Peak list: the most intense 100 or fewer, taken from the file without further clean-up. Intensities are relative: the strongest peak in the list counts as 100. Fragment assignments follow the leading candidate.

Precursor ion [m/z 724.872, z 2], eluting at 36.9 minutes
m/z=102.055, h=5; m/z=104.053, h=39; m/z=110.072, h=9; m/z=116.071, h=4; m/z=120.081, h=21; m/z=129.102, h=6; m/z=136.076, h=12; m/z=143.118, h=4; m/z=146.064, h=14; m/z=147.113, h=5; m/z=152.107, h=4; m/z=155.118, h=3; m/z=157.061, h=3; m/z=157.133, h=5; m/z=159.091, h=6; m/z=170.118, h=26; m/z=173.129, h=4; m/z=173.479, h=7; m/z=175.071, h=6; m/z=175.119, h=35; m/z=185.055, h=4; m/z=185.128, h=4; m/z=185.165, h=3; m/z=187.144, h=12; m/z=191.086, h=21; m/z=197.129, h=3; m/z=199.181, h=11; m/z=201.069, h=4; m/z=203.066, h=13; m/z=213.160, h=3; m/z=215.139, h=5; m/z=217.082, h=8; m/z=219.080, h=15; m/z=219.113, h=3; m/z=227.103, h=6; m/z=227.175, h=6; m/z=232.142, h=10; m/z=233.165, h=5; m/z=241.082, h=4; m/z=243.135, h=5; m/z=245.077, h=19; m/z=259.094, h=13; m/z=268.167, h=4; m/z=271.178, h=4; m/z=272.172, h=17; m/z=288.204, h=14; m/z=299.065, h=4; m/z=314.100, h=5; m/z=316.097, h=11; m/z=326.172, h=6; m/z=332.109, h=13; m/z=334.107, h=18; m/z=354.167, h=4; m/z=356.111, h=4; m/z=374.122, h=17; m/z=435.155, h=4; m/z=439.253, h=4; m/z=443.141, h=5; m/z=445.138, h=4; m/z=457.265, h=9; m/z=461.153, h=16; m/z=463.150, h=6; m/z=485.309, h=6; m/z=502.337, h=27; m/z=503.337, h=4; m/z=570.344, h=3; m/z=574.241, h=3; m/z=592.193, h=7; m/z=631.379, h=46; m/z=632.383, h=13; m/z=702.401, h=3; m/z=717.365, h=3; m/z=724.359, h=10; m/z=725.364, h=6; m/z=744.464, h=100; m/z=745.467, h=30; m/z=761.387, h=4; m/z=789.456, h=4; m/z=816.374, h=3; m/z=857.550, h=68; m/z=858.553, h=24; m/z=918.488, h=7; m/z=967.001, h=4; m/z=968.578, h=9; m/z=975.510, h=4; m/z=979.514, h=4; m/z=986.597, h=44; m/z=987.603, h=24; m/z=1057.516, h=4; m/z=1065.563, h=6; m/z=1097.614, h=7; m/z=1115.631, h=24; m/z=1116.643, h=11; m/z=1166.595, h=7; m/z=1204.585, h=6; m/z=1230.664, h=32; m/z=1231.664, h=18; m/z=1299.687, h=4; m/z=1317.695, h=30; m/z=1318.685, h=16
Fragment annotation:
175.119: y1
288.204: y2
502.337: y3
631.379: y4
744.464: y5
857.550: y6
986.597: y7
1115.631: y8
1230.664: y9
1317.695: y10
219.080: b2
334.107: b3
463.150: b4
592.193: b5
271.178: y2-NH3
485.309: y3-NH3
968.578: y7-H2O
1097.614: y8-H2O
1299.687: y10-H2O
201.069: b2-H2O
316.097: b3-H2O
445.138: b4-H2O
191.086: a2
435.155: a4
175.071: SD-CO internal
185.055: SD-H2O internal
199.181: IL-CO internal
203.066: SD internal
215.139: EI-CO internal
217.082: DE-CO internal
227.175: IL internal
241.082: EE-H2O internal
243.135: EI internal
245.077: DE internal
259.094: EE internal
314.100: SDE-H2O internal
332.109: SDE internal
356.111: DEE-H2O internal
374.122: DEE internal
457.265: LEK[+86.0368] internal
461.153: SDEE internal
102.055: imm(E)
104.053: imm(M)
503.337: y3 iso1
632.383: y4 iso1
745.467: y5 iso1
858.553: y6 iso1
987.603: y7 iso1
1116.643: y8 iso1
1231.664: y9 iso1
What it could be:
1) MSDEEILEK[+86.0368]LR (high, 90%)
PTMs: hydroxyisobutyrylation on K9
Cleavages seen: 10 of 10
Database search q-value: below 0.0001
Protein: Serine/threonine-protein kinase PAK 1 (Pak1, O88643)
Protein's organism: Mus musculus
Observed mass: 1447.729 Da
Order not fixed by the main ion series: none

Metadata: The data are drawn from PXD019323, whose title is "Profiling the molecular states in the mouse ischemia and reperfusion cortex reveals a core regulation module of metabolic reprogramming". The biological material was derived from Mus musculus. The study examines how lactate accumulating during the ischemia stage of ischemic stroke affects brain injury through protein lysine lactylation. Label-free proteome and lactylproteome profiling compared mouse ischemic cortex from sham mice, mice after 6 h ischemia, and mice after 1.5 h ischemia plus 24 h reperfusion, with three replicates per group. The digest was prepared with trypsin. The instrument in this experiment was Q Exactive Plus; ions were fragmented by HCD.